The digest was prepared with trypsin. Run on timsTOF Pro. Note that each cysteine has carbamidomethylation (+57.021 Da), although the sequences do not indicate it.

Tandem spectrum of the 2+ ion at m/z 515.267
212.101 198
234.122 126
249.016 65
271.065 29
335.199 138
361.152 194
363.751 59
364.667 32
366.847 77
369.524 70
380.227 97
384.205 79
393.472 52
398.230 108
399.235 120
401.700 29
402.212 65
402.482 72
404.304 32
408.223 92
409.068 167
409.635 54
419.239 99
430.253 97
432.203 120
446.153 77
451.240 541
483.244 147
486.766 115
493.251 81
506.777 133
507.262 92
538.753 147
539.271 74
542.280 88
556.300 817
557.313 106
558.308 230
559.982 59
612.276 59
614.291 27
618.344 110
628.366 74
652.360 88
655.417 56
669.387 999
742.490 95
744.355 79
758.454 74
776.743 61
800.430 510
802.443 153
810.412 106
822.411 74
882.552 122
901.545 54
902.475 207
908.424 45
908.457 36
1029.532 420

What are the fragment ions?
y3 = 419.239, y4 = 556.300, y5 = 669.387, y5²⁺ = 335.199, y6 = 800.430, y7²⁺ = 451.240, y8²⁺ = 486.766, b4 = 361.152, y3-NH3 = 402.212, y4-NH3 = 539.271, y5-NH3 = 652.360, b3-H2O = 212.101, parent = 1029.532

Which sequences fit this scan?
GATMLHMIR
Confidence: very strong

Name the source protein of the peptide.
Peptidase family M1 (SAMN05444388_110119, A0A1M5SSK7), residues 417 to 425.

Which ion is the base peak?
m/z 669.387 is y5: the last 5 residues (LHMIR), charge 1+.